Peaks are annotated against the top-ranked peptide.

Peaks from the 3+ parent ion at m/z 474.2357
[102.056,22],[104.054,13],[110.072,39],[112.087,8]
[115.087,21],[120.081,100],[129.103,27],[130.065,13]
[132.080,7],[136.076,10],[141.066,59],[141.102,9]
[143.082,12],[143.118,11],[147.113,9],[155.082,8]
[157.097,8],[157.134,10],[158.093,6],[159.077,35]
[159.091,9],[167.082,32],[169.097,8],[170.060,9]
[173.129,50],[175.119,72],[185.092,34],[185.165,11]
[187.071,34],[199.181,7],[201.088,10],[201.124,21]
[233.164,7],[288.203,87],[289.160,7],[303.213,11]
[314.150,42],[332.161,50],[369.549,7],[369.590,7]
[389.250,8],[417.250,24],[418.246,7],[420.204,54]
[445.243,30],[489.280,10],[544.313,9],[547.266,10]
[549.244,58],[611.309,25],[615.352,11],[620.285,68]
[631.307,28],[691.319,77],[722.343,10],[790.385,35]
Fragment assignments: y(1) +R 175.119; y(2) +N 289.160; y(3) +M 420.204; y(4) +E 549.244; y(5) +A 620.285; y(6) +A 691.319; y(7) +V 790.385; b(2) +AD 187.071; b(6) 631.307; y(1)-NH3 158.093; a(2) 159.077; int(AA-CO) 115.087; int(AA) 143.082; int(PS-CO) 157.097; int(PS-H2O) 167.082; int(PS) 185.092; int(AE) 201.088; int(PSF-H2O) 314.150; int(PSF) 332.161; int(PSFI) 445.243; int(PSFIV) 544.313; int(PSFIVA) 615.352; immonium E 102.056; immonium M 104.054; immonium R-NH3 112.087; immonium F 120.081
Possible peptides: {"ADPSFIVAAEMNR": "99%"}
Mods: none; Formula: C61H97N17O20S; Monoisotopic mass: 1419.6816 Da; Error: +2.5 ppm; Share of listed intensity explained: 62%; Bonds covered: 8 of 12; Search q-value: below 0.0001; Source protein: Periplasmic binding protein (Pden_1362, A1B1R9); Species: Paracoccus denitrificans; Measured neutral mass: 1419.685 Da; Residues whose order the peaks leave open: A1-D2, P3-I6

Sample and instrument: Taxon: Paracoccus denitrificans PD1222. The peptides result from digestion with trypsin. Analysis was carried out on Q Exactive.